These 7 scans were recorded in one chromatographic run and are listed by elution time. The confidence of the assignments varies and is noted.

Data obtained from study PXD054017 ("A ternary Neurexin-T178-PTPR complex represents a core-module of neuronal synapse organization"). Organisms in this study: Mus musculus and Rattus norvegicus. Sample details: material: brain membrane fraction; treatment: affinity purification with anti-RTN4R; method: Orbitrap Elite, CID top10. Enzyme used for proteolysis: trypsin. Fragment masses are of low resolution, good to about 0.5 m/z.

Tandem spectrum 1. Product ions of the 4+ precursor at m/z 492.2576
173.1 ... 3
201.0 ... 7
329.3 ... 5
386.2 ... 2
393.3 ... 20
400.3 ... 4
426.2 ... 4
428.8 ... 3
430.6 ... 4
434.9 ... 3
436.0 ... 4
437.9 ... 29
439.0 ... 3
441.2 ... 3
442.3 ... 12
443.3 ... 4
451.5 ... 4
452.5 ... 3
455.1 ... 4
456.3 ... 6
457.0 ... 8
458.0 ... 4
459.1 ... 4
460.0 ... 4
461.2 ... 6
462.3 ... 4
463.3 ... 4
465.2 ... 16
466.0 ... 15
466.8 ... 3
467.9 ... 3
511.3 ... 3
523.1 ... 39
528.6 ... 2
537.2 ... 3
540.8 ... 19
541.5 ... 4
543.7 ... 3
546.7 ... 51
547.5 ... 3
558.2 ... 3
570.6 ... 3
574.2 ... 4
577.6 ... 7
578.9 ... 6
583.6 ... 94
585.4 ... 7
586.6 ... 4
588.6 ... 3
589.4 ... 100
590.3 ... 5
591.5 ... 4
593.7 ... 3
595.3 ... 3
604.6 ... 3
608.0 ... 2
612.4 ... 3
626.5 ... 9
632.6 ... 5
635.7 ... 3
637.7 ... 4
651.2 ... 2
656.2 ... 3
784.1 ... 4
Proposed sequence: AEQASSSKPPAAK[Carbamidomethyl]APQQGR, probability 70%; or anything else, probability 30%
Matched peaks: 329.3 is b3, 393.3 is y11+++, 400.3 is b4, 437.9 is b13+++, 465.2 is y13+++, 523.1 is y15+++, 540.8 is y10++, 546.7 is y16+++, 583.6 is y17-H2O+++, 585.4 is y5, 589.4 is y11++, 626.5 is y18-H2O+++

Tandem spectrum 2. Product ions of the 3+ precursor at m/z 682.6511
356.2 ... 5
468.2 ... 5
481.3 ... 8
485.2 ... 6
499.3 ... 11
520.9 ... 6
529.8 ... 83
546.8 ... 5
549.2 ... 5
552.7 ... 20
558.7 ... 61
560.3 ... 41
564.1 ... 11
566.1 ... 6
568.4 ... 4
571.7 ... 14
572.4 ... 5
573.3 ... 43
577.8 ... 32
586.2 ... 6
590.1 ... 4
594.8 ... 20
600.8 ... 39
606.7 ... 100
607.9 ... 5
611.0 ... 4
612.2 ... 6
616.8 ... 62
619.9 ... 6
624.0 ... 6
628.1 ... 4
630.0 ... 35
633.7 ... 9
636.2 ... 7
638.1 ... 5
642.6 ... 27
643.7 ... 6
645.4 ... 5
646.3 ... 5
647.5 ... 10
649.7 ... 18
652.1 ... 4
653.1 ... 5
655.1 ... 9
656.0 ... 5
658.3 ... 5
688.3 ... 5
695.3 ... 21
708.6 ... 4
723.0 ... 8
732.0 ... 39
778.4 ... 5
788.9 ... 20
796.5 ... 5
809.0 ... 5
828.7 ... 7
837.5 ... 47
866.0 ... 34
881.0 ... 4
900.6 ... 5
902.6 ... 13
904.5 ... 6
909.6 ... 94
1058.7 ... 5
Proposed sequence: EVSGPNETSSPGSEK[Carbamidomethyl]PSGSR, probability 35%; or EVSGPNETSSPGSE[Carbamidomethyl]KPSGSR, probability 5%; or anything else, probability 60%
Matched peaks (top candidate): 485.2 is y5-H2O, 529.8 is y10++, 558.7 is y16+++, 571.7 is b12++, 573.3 is y11++, 577.8 is y17+++, 606.7 is y18+++ or b13-H2O++, 616.8 is y12++, 688.3 is y6, 695.3 is b7-H2O, 732.0 is y14++, 788.9 is y15++, 837.5 is y16++, 866.0 is y17++, 904.5 is y8, 909.6 is y18++, 1058.7 is y10

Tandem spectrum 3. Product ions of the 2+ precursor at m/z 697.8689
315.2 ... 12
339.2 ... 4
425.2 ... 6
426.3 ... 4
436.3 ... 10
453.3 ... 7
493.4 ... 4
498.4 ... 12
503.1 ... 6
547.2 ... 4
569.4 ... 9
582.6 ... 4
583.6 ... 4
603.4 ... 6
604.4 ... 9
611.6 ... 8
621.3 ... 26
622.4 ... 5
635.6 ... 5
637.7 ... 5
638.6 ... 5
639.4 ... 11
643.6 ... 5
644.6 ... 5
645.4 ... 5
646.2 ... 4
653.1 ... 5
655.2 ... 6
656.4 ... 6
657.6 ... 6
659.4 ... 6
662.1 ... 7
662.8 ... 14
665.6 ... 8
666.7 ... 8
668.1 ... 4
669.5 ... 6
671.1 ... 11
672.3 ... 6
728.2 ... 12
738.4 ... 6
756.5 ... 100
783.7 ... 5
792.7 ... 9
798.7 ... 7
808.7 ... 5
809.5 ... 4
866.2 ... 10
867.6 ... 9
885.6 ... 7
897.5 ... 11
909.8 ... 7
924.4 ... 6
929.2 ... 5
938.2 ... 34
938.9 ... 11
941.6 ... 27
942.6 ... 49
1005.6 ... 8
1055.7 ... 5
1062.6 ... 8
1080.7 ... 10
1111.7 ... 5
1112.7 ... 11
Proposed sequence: GPQGLGQ[Deamidated]PSGSLPAK, probability 95%
Formula: C60H99N17O21 | Calculated mass: 1393.7201 Da | Matched intensity: 47% | Protein's organism: Mus musculus | Stretches of unproven order: P2-Q3, S9-L12, P13-K15
Matched peaks: 315.2 is y3, 425.2 is a5, 436.3 is b5-NH3, 453.3 is b5, 493.4 is b6-NH3, 498.4 is y5-NH3, 621.3 is b7-H2O, 639.4 is b7, 659.4 is y7, 669.5 is y14++, 738.4 is y8-H2O, 756.5 is y8, 867.6 is y9-H2O, 885.6 is y9, 942.6 is y10, 1055.7 is y11, 1062.6 is b12-H2O, 1080.7 is b12, 1112.7 is y12

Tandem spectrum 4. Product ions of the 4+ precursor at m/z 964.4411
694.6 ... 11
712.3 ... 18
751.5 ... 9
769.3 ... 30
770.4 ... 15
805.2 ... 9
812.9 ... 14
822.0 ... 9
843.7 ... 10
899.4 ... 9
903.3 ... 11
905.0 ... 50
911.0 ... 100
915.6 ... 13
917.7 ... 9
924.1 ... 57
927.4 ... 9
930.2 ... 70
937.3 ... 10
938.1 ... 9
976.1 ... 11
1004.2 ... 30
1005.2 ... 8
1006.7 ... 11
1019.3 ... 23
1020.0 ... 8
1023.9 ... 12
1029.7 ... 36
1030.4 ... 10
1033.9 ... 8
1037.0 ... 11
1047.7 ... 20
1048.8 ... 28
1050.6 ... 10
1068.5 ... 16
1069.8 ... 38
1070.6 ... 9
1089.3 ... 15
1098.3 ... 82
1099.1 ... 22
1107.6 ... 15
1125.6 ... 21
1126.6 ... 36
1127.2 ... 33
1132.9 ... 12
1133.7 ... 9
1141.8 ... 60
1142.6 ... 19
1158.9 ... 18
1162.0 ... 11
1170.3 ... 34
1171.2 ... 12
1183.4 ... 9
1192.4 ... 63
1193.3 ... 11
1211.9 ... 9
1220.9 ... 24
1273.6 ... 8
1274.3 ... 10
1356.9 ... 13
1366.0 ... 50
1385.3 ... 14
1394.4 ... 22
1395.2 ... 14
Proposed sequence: GEHSSTLPASTPSYTSGTSPTSLSSLEE[Carbamidomethyl]DSDSSPSRR, probability 10%; or GEHSSTLPASTPSYTSGTSPTSLSSLE[Carbamidomethyl]EDSDSSPSRR, probability 10%; or GEHSSTLPASTPSYTSGTSPTSLSSLEEDSD[Carbamidomethyl]SSPSRR, probability 5%; or GEHSSTLPASTPSYTSGTSPTSLSSLEED[Carbamidomethyl]SDSSPSRR, probability 5%; or anything else, probability 70%
Matched peaks (top candidate): 712.3 is b7, 905.0 is y16++, 930.2 is y26+++, 1004.2 is y18++, 1047.7 is y19++, 1068.5 is b11, 1098.3 is y20++, 1126.6 is y21++, 1170.3 is y22++, 1192.4 is y10, 1193.3 is y10 13C, 1220.9 is y23++, 1394.4 is y26++

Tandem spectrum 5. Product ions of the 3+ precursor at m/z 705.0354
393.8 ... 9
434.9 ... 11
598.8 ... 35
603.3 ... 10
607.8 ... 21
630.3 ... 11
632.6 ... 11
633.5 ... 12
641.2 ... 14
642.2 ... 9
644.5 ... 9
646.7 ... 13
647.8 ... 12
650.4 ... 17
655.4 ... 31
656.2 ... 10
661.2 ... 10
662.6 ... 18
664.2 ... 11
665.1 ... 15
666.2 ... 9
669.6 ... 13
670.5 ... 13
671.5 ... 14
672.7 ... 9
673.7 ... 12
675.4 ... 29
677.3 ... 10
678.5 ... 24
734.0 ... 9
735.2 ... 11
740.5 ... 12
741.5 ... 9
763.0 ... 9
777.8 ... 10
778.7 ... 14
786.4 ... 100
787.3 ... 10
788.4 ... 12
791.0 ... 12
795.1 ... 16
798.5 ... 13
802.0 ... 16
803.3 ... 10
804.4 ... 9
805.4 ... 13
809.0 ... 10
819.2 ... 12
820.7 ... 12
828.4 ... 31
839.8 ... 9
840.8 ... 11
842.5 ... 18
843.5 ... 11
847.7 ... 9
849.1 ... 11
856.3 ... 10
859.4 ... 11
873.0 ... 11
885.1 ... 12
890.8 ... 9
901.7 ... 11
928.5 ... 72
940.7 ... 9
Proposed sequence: [Carbamidomethyl]-SLSLGGHVGFDSLPDQLVSK, probability 35%; or anything else, probability 65%
Matched peaks: 598.8 is b12-H2O++, 607.8 is b12++, 655.4 is b13-H2O++, 786.4 is y7, 787.3 is y7 13C, 828.4 is y16++, 885.1 is y17++, 928.5 is y18++, 940.7 is b18++

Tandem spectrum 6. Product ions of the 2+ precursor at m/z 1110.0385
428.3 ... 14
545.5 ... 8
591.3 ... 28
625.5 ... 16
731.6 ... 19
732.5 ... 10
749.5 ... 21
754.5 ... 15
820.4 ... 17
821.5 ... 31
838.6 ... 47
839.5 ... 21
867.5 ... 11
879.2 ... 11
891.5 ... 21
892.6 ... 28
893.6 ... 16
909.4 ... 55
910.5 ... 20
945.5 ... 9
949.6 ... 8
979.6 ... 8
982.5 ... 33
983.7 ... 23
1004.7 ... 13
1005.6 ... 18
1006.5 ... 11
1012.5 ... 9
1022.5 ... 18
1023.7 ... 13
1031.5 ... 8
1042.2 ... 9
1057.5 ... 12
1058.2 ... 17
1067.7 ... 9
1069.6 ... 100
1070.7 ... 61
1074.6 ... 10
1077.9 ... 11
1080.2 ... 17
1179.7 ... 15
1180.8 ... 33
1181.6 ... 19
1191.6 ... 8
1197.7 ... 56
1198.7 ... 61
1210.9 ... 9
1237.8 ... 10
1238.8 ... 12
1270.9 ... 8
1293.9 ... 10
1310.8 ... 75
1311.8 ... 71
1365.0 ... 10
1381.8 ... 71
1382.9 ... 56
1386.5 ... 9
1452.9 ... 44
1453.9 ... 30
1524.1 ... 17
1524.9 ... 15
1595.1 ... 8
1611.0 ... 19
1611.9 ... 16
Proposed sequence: [Carbamidomethyl]-SLSTYSAAALQSDLEDSLYK, probability 40%; or anything else, probability 60%
Matched peaks: 428.3 is b4-H2O, 591.3 is b5-H2O, 625.5 is y5, 749.5 is b7-H2O, 754.5 is y6, 820.4 is b8-H2O, 838.6 is b8, 839.5 is b8 13C, 867.5 is y7, 891.5 is b9-H2O, 909.4 is b9, 910.5 is b9 13C, 982.5 is y8, 983.7 is y8 13C, 1004.7 is b10-H2O, 1022.5 is b10, 1023.7 is b10 13C, 1069.6 is y9, 1070.7 is y9 13C, 1179.7 is y10-H2O, 1197.7 is y10, 1237.8 is b12, 1310.8 is y11, 1311.8 is y11 13C, 1381.8 is y12, 1382.9 is y12 13C, 1452.9 is y13, 1453.9 is y13 13C, 1524.1 is y14, 1524.9 is y14 13C, 1595.1 is b15, 1611.0 is y15, 1611.9 is y15 13C

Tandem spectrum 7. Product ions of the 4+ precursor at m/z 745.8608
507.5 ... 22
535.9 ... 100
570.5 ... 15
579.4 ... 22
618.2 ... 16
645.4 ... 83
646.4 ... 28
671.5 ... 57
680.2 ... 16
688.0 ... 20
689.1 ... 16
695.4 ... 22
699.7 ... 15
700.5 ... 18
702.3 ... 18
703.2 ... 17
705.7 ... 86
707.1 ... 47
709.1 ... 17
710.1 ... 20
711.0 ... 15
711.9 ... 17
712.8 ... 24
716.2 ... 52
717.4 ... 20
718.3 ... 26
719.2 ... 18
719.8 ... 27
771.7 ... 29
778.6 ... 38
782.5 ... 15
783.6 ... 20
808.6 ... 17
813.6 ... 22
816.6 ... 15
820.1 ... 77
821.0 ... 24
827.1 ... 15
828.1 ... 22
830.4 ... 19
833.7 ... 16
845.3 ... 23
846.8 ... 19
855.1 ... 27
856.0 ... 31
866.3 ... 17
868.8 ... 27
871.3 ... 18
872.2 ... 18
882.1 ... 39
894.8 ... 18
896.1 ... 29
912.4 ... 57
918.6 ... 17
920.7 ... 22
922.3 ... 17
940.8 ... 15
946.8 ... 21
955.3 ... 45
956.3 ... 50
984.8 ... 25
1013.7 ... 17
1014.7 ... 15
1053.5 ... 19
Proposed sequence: MTTFQDSELSGELQAALSGPAEAGAAAVEK at M+1, probability 75%; or MTTFQDSELSGELQ[Deamidated]AALSGPAEAGAAAVEK, probability 10%
Protein's organism: Mus musculus
Matched peaks (top candidate): 535.9 is y12++, 645.4 is y7, 646.4 is y7 13C, 671.5 is y15++, 707.1 is y16++ or b6-NH3, 716.2 is y8, 717.4 is y8 13C, 820.1 is b15++, 845.3 is y9, 955.3 is b18++